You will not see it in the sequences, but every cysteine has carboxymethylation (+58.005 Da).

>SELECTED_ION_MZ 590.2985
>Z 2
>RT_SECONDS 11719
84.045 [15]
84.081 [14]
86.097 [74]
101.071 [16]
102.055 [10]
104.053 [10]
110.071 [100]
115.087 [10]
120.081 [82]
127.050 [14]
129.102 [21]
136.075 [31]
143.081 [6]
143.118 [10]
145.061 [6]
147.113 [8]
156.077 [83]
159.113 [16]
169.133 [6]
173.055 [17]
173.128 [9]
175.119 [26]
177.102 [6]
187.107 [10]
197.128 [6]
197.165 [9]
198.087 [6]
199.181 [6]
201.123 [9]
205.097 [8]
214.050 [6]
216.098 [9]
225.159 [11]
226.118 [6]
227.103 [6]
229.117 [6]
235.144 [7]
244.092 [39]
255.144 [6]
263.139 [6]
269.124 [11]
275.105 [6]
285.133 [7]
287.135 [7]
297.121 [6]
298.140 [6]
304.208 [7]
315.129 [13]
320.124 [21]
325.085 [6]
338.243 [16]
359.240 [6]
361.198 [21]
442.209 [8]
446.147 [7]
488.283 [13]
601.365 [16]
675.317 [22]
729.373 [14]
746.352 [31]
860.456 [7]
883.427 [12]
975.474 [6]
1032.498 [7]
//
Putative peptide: FGDMQIELAR (confidence 90%)
Mods: none
Molecular formula: C51H82N14O16S
Mass error: +6.0 ppm
Bonds covered: 7 of 9
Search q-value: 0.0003
Residues whose order the peaks leave open: M4-Q5, L8-A9
Annotated peaks: 84.045 (E-H2O immonium), 86.097 (L/I immonium), 101.071 (Q immonium), 102.055 (E immonium), 104.053 (M immonium), 120.081 (F immonium), 175.119 (y1), 177.102 (a2), 205.097 (b2), 320.124 (b3), 359.240 (y3), 488.283 (y4), 601.365 (y5), 860.456 (y7), 1032.498 (y9)

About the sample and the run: Organisms in this study: Callithrix jacchus and Mus musculus. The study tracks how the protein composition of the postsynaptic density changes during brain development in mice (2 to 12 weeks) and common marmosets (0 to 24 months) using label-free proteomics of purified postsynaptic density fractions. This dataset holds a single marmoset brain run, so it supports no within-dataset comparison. The sample: health: normal; time: adult; extract: postsynaptic density fraction. Proteins were digested with trypsin. The instrument was Q Exactive HF-X, and the fragmentation method was HCD.